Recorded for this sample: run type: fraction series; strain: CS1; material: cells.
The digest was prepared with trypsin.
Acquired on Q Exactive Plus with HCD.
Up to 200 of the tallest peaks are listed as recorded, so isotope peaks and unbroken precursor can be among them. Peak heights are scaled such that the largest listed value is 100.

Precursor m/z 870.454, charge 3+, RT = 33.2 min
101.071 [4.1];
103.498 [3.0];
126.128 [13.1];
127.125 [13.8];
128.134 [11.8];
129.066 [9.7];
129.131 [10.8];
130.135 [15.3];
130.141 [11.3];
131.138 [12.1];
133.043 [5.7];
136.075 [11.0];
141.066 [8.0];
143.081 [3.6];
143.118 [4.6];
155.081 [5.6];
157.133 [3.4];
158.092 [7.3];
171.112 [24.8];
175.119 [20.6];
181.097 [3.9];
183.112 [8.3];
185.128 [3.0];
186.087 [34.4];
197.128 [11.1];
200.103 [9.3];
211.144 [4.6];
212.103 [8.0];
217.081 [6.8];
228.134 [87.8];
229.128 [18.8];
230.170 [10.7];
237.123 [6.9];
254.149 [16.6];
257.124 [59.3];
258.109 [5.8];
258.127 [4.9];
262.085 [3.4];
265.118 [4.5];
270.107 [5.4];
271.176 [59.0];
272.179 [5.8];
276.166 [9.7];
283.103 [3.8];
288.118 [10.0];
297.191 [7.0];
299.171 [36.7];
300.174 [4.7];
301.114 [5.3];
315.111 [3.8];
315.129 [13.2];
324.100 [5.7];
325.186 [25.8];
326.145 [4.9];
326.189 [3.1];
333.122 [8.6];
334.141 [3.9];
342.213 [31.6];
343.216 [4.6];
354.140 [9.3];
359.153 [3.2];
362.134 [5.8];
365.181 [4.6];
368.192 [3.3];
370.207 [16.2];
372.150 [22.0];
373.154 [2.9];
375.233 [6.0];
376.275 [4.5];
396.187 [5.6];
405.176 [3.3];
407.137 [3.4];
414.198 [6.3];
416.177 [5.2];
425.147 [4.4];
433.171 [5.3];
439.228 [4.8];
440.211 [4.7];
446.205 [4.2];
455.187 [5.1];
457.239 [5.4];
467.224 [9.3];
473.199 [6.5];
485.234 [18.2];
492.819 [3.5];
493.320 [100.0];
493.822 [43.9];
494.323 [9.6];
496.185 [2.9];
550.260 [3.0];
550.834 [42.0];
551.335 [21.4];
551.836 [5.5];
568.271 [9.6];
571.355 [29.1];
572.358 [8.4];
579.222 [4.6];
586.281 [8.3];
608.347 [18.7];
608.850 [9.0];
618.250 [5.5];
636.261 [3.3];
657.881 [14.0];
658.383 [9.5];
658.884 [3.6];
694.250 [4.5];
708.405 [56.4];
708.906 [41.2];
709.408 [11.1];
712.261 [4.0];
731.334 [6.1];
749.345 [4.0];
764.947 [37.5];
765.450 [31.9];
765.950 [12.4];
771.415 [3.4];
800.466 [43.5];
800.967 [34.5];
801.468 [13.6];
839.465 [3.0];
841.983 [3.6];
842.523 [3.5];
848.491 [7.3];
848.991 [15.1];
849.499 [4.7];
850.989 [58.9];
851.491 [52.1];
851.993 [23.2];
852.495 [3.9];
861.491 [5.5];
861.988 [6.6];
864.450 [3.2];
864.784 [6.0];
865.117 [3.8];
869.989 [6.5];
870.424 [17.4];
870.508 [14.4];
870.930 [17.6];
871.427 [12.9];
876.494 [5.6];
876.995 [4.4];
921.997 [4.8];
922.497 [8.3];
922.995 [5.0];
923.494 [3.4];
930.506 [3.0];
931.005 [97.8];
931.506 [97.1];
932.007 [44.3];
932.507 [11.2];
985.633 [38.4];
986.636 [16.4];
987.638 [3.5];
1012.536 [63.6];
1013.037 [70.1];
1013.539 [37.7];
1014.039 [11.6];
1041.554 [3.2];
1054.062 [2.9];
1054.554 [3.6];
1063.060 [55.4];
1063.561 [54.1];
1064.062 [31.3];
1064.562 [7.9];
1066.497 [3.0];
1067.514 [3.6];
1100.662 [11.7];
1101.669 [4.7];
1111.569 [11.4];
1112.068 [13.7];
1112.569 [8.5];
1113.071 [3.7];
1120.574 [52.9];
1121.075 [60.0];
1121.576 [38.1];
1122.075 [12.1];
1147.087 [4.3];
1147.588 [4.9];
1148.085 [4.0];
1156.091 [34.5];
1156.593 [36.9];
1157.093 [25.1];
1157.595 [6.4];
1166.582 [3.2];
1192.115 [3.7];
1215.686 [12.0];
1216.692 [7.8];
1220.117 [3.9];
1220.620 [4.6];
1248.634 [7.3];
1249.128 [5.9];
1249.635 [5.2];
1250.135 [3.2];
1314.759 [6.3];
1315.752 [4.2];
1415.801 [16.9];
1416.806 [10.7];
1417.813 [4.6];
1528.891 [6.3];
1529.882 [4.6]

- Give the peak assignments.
  175.119 [y1 +R], 276.166 [y2 +T], 375.233 [y3 +V], 571.355 [y5 +PV], 985.633 [y7 +GK[+229.1629]], 493.320 [y7 2+], 1100.662 [y8 +D], 550.834 [y8 2+], 1215.686 [y9 +D], 608.347 [y9 2+], 1314.759 [y10 +V], 657.881 [y10 2+], 1415.801 [y11 +T], 708.405 [y11 2+], 1528.891 [y12 +I], 764.947 [y12 2+], 800.466 [y13 2+ +A], 850.989 [y14 2+ +T], 931.005 [y15 2+ +C[+57.0215]], 1012.536 [y16 2+ +Y], 1063.060 [y17 2+ +T], 1120.574 [y18 2+ +D], 1156.091 [y19 2+ +A], 1220.117 [y21 2+ +GA], 1248.634 [y22 2+ +G], 171.112 [b2 +LG], 228.134 [b3 +G], 299.171 [b4 +A], 370.207 [b5 +A], 485.234 [b6 +D], 586.281 [b7 +T], 749.345 [b8 +Y], 158.092 [y1-NH3], 841.983 [y14-H2O 2+], 921.997 [y15-H2O 2+], 922.497 [y15-NH3 2+], 1054.062 [y17-H2O 2+], 1111.569 [y18-H2O 2+], 1147.087 [y19-H2O 2+], 467.224 [b6-H2O], 568.271 [b7-H2O], 731.334 [b8-H2O], 143.118 [a2], 271.176 [a4], 342.213 [a5], 457.239 [a6], 864.450 [parent-H2O 3+], 101.071 [int. GA-CO], 129.066 [int. GA], 143.081 [int. AA], 157.133 [int. AI-CO], 185.128 [int. AI], 186.087 [int. GGA], 197.128 [int. PV], 200.103 [int. GAA], 217.081 [int. DT], 237.123 [int. TY-CO], 257.124 [int. GGAA], 258.109 [int. AAD], 262.085 [int. C[+57.0215]T], 265.118 [int. TY], 270.107 [int. ADT-H2O], 288.118 [int. ADT], 315.111 [int. C[+57.0215]TA-H2O], 315.129 [int. GAAD], 324.100 [int. YC[+57.0215]], 333.122 [int. C[+57.0215]TA], 359.153 [int. AADT], 407.137 [int. TYC[+57.0215]-H2O], 425.147 [int. TYC[+57.0215]], 446.205 [int. C[+57.0215]TAI], 496.185 [int. YC[+57.0215]TA], 133.043 [imm. C(cam)], 136.075 [imm. Y], 230.170 [whole tag], 126.128 [reporter], 127.125 [reporter], 128.134 [reporter], 129.131 [reporter], 130.135 [reporter], 130.141 [reporter], 131.138 [reporter], 258.127 [int. GGAA iso1], 272.179 [a4 iso1], 300.174 [b4 iso1], 343.216 [a5 iso1], 493.822 [y7 2+ iso1], 494.323 [y7 2+ iso2], 551.335 [y8 2+ iso1], 551.836 [y8 2+ iso2], 572.358 [y5 iso1], 608.850 [y9 2+ iso1], 658.383 [y10 2+ iso1], 658.884 [y10 2+ iso2], 708.906 [y11 2+ iso1], 709.408 [y11 2+ iso2], 765.450 [y12 2+ iso1], 765.950 [y12 2+ iso2], 800.967 [y13 2+ iso1], 801.468 [y13 2+ iso2], 851.491 [y14 2+ iso1], 851.993 [y14 2+ iso2], 852.495 [y14 2+ iso3], 864.784 [parent-H2O 3+ iso1], 865.117 [parent-H2O 3+ iso2], 922.995 [y15-NH3 2+ iso1], 923.494 [y15-NH3 2+ iso2], 931.506 [y15 2+ iso1], 932.007 [y15 2+ iso2], 932.507 [y15 2+ iso3], 986.636 [y7 iso1], 987.638 [y7 iso2], 1013.037 [y16 2+ iso1], 1013.539 [y16 2+ iso2], 1014.039 [y16 2+ iso3], 1063.561 [y17 2+ iso1], 1064.062 [y17 2+ iso2], 1064.562 [y17 2+ iso3], 1101.669 [y8 iso1], 1112.068 [y18-H2O 2+ iso1], 1112.569 [y18-H2O 2+ iso2], 1113.071 [y18-H2O 2+ iso3], 1121.075 [y18 2+ iso1], 1121.576 [y18 2+ iso2], 1122.075 [y18 2+ iso3], 1147.588 [y19-H2O 2+ iso1], 1148.085 [y19-H2O 2+ iso2], 1156.593 [y19 2+ iso1], 1157.093 [y19 2+ iso2], 1157.595 [y19 2+ iso3], 1216.692 [y9 iso1], 1220.620 [y21 2+ iso1], 1249.128 [y22 2+ iso1], 1249.635 [y22 2+ iso2], 1250.135 [y22 2+ iso3], 1315.752 [y10 iso1], 1416.806 [y11 iso1], 1417.813 [y11 iso2], 1529.882 [y12 iso1]

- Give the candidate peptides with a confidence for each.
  {"LGGAADTYC[+57.0215]TAITVDDGK[+229.1629]PVVTR": "very strong"}

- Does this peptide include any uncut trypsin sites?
  None present.